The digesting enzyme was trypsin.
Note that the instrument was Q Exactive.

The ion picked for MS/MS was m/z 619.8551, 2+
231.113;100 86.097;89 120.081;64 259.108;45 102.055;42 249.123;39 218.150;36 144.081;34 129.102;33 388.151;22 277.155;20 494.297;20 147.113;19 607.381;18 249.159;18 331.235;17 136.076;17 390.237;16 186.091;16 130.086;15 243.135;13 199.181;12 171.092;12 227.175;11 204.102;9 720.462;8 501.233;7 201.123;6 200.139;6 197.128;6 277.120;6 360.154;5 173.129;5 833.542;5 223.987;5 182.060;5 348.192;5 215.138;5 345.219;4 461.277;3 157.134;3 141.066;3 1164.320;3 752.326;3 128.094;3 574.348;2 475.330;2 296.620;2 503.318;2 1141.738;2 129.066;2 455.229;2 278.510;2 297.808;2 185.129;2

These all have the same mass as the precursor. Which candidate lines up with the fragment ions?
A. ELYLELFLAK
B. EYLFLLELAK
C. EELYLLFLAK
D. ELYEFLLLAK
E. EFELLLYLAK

Choice E (EFELLLYLAK). In terms of matched b and y ions, the counts are 4 for A, 3 for B, 3 for C, 4 for D and 8 for E.

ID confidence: 99%
Peak assignments: Imm-L/I = 86.097, Imm-F = 120.081, b2-H2O = 259.108, a1 = 102.055, a2 = 249.123, y2 = 218.150, y1-H2O = 129.102, b3-H2O = 388.151, internal LY = 277.155, y4 = 494.297, y1 = 147.113, y5 = 607.381, internal LY-CO = 249.159, y3 = 331.235, Imm-Y = 136.076, internal LLY = 390.237, y1-NH3 = 130.086, internal EL = 243.135, internal LL-CO = 199.181, internal LL = 227.175, y6 = 720.462, b4-H2O = 501.233, y2-NH3 = 201.123, y2-H2O = 200.139, b2 = 277.120, y7 = 833.542, internal YLA = 348.192, internal EL-CO = 215.138, internal LYLA = 461.277, internal LA-CO = 157.134, internal LA = 185.129